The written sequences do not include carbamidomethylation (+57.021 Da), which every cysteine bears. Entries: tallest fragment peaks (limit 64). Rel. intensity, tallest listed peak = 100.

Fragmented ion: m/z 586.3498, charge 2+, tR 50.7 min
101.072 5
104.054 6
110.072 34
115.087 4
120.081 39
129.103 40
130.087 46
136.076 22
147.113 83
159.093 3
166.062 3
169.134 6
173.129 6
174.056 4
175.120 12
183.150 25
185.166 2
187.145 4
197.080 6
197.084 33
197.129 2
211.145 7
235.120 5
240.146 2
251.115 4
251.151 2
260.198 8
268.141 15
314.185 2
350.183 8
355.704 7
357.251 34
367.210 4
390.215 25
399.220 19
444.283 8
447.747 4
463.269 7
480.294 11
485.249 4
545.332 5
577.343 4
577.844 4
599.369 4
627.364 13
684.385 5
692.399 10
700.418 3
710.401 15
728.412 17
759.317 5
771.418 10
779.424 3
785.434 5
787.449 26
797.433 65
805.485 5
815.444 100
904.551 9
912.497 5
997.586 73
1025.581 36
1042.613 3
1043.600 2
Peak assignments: y1 +K 147.11; y2 +I 260.20; y3 +P 357.25; y4 +S 444.28; y5 +T 545.33; y6 +F 692.40; y7 +I 805.49; y8 +V 904.55; b2 +(-17.03)-QR 268.14; b3 +V 367.21; b4 +I 480.29; b5 +F 627.36; b5^2 314.19; b6 +T 728.41; b7 +S 815.44; b8 +P 912.50; b9 +I 1025.58; y1-18 129.10; y1-17 130.09; b2-17 251.12; b3-17 350.18; b4-17 463.27; b6-18 710.40; b6-18^2 355.70; b7-18 797.43; b7-18^2 399.22; b8-18^2 447.75; a2 240.15; a5 599.37; a6 700.42; a7 787.45; a9 997.59; prec-18^2 577.34; int. PI-28 183.15; int. PI 211.15; immonium Q 101.07; immonium F 120.08; prec-18^2 iso1 577.84
First choice: (-17.03)-QRVIFTSPIK
ID confidence: high
PTMs: cyclisation to pyroglutamate on the N-terminus; Chemical formula: C55H90N14O14; Monoisotopic mass: 1170.6761 Da; Explained intensity: 78%; Backbone bonds with an ion: 8 of 9; Protein: Exosome RNA helicase MTR4 (MTREX, P42285); Location: 183-192; Organism: Homo sapiens; Order taken from the database: Q1-R2

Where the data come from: Species of origin: Homo sapiens. Conditions of this sample: strain: HEK293; material: cells; fraction: 13. Digestion of the proteins employed trypsin. Fragmentation technique: HCD.